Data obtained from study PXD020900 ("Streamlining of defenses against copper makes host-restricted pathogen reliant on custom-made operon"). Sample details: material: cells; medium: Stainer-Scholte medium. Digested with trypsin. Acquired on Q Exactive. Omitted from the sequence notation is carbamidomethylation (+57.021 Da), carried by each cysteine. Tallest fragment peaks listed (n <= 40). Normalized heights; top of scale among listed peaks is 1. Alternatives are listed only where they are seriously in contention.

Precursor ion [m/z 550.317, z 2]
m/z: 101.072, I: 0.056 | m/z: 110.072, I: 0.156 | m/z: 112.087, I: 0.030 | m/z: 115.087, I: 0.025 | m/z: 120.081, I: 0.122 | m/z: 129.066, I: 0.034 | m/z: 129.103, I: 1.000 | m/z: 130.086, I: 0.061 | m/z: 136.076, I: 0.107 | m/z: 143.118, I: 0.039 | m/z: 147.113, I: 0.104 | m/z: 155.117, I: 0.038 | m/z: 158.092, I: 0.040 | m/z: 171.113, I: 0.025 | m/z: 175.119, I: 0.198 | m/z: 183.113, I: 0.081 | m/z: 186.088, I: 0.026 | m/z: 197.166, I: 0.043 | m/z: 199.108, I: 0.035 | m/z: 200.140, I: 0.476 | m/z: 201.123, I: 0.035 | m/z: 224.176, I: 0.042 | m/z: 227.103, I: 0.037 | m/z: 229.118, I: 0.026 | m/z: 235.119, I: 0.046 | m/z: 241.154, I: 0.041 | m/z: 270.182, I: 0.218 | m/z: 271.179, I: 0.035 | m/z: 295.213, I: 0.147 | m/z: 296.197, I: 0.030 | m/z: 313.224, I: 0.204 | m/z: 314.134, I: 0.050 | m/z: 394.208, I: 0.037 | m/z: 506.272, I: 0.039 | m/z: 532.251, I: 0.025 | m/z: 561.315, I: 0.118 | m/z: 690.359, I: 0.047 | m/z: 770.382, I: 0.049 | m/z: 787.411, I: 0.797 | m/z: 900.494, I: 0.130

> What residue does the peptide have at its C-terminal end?
R = arginine.

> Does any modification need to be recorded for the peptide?
Nope.

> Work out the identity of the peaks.
immonium R-NH3	112.087
y1-NH3	158.092
y1	175.119
b2-NH3	183.113
PE-CO internal	199.108
b2	200.140
PE internal	227.103
y2-NH3	271.179
b3-H2O	295.213
b3-NH3	296.197
b3	313.224
PES internal	314.134
y6^2	394.208
y4	561.315
y5	690.359
y6-NH3	770.382
y6	787.411
y7	900.494

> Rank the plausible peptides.
AKIPESWLR
Posterior probability: 99%